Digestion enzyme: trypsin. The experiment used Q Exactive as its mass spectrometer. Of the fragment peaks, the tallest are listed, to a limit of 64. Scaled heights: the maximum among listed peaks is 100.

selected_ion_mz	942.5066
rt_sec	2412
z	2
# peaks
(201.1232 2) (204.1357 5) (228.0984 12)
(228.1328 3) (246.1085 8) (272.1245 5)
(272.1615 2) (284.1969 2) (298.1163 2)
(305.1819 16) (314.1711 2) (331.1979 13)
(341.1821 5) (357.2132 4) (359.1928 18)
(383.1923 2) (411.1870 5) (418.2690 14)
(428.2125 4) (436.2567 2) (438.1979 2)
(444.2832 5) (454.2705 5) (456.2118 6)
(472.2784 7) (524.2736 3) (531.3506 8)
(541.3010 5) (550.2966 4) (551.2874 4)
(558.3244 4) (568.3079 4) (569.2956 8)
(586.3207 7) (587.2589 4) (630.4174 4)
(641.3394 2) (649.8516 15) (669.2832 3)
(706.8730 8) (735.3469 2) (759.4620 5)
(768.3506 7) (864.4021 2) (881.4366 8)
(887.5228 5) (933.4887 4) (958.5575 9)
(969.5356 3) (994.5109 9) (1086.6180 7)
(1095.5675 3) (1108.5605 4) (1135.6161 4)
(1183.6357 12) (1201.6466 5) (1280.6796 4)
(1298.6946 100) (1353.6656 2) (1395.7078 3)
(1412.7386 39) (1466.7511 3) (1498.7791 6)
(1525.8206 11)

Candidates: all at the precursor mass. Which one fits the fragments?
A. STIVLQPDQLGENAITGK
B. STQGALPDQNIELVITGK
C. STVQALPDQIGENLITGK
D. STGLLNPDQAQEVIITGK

STGLLNPDQAQEVIITGK, labeled D. Number of matched b and y ions: 5 for A, 6 for B, 6 for C and 21 for D.

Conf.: almost certain
Fragment annotation: 204.14: y2 +GK, 305.18: y3 +T, 418.27: y4 +I, 531.35: y5 +I, 630.42: y6 +V, 759.46: y7 +E, 887.52: y8 +Q, 958.56: y9 +A, 1086.62: y10 +Q, 1201.65: y11 +D, 1298.69: y12 +P, 649.85: y12^2, 1412.74: y13 +N, 706.87: y13^2, 1525.82: y14 +L, 246.11: b3 +STG, 359.19: b4 +L, 472.28: b5 +L, 586.32: b6 +N, 1353.67: b13, 1466.75: b14 +I, 1183.64: y11-18, 1280.68: y12-18, 641.34: y12-17^2, 1395.71: y13-17, 228.10: b3-18, 341.18: b4-18, 454.27: b5-18, 568.31: b6-18, 569.30: b6-17, 331.20: a4, 444.28: a5, 558.32: a6, 228.13: int(LN), 272.16: int(TGL), 284.20: int(GLL), 428.21: int(AQEV), 669.28: int(PDQAQE)